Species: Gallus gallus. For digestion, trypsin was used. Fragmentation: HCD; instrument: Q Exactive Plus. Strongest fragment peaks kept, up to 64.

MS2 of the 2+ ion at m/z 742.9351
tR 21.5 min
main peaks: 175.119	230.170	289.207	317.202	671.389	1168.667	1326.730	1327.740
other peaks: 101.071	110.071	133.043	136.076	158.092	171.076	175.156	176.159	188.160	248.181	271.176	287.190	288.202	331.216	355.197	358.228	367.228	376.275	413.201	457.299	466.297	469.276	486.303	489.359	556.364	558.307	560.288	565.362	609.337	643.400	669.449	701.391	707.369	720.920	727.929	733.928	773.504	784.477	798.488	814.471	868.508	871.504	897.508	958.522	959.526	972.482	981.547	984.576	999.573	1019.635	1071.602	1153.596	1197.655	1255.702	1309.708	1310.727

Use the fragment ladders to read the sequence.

The neutral mass is 1483.856 Da for the 2+ precursor at m/z 742.9351.

y series, C-terminal end first, starting from the mass of water plus a proton (19.018):
y1 175.119: +156.101 = R
y2 288.202: +113.083 = L/I
y4 486.303: +198.101 = a gap, perhaps P + T
y6 701.391: +215.088 = a gap, perhaps N + T, or Q + S
y7 814.471: +113.080 = L/I
y9 984.576: +170.105 = a gap, perhaps A + V, or G + L/I
y10 1071.602: +87.026 = S
y11 1168.667: +97.065 = P
Spacing between the final y ion and MH+: 316.20 = S with the terminal +229.16

The b series goes from the N-terminus, and its starting value is a proton (1.007):
b1 317.202: +316.195 = S with the terminal +229.16
b 558.307: +241.105 = a gap (residues unknown)
b 671.389: +113.082 = L/I
b 784.477: +113.088 = L/I
b 871.504: +87.027 = S
b 999.573: +128.069 = Q
b 1197.655: +198.082 = a gap, perhaps P + T
b 1310.727: +113.072 = L/I
Step from the last b ion to MH+ less water: 156.13 = R

The complement of y 984.576 lies 57.01 from b 558.307: G

These singly charged ions give only part of the sequence: [TMT6plex]-SPSGLLSQ[gap 198.082]LR. L stands for leucine or isoleucine, which have the same mass.

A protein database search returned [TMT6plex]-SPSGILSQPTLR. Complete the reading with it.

- PT: calculated 198.100, observed 198.082
Total: 1483.856 Da calculated, 1483.856 Da from the precursor.

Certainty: 99%
Interpreted peaks: {"immonium Q": 101.07, "y(1)-17": 158.09, "y(1)": 175.12, "cleaved tag": 230.17, "y(2)-17": 271.18, "y(2)": 288.20, "a(1)": 289.21, "b(1)": 317.20, "internal PSGI": 355.20, "y(4)-17": 469.28, "y(4)": 486.30, "b(4)": 558.31, "b(5)": 671.39, "y(6)": 701.39, "precursor-18^2": 733.93, "b(6)": 784.48, "y(7)": 814.47, "b(7)": 871.50, "b(8)-18": 981.55, "y(9)": 984.58, "b(8)": 999.57, "y(10)": 1071.60, "y(11)": 1168.67, "b(10)": 1197.66, "b(11)": 1310.73}
Another precursor seems to contribute: [TMT6plex]-HVVFGQVIK[TMT6plex], 2+, precursor 742.97. Ions: y(1) 376.28, b(2) 466.30, y(2) 489.36, b(3) 565.36, y(5) 773.50, b(6) 897.51, y(7) 1019.64